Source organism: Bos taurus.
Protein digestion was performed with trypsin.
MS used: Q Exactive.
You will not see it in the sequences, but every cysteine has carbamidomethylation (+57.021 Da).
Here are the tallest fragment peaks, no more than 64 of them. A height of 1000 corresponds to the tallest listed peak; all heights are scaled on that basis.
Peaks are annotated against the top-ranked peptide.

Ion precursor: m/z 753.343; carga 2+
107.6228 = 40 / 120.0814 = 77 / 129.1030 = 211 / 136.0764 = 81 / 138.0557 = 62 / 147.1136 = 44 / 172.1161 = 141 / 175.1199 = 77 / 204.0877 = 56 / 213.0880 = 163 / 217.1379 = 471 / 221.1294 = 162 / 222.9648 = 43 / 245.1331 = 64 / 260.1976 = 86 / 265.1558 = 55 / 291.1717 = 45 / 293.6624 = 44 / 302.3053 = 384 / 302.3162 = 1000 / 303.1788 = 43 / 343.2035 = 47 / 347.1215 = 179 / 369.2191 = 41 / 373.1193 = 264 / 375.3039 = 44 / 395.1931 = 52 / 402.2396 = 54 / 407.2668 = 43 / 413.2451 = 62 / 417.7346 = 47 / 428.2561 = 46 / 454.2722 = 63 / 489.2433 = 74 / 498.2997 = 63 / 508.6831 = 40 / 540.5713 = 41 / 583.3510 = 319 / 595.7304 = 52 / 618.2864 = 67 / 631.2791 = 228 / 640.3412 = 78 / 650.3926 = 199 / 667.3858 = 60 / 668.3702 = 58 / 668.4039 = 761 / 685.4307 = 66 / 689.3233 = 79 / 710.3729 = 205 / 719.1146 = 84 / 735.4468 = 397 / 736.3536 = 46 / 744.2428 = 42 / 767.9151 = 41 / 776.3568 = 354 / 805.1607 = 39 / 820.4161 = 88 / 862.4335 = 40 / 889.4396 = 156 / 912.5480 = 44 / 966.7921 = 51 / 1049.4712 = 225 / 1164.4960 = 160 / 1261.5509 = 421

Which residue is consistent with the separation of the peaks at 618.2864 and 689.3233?
Gap: 71.0369 | Match: alanine (A) | Residue mass: 71.0371

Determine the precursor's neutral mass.
1504.671 Da, where the mass equals 2 times (m/z − 1.00728).

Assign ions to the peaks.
{"175.1199": "y1", "303.1788": "y2", "489.2433": "y4", "618.2864": "y5", "689.3233": "y6", "776.3568": "y7", "889.4396": "y8", "1049.4712": "y9", "1164.4960": "y10", "1261.5509": "y11", "631.2791": "y11++", "245.1331": "b2", "217.1379": "a2", "373.1193": "internal PDC"}

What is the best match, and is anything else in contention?
1) MLPDCLSAEGEQR	99%

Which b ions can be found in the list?
b2.

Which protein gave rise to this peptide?
Nudix hydrolase domain-containing protein (A0AAA9T4D8), residues 1 to 13 (shared; other genes: 1).

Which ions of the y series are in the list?
y1, y2, y4, y5, y6, y7, y8, y9, y10 and y11.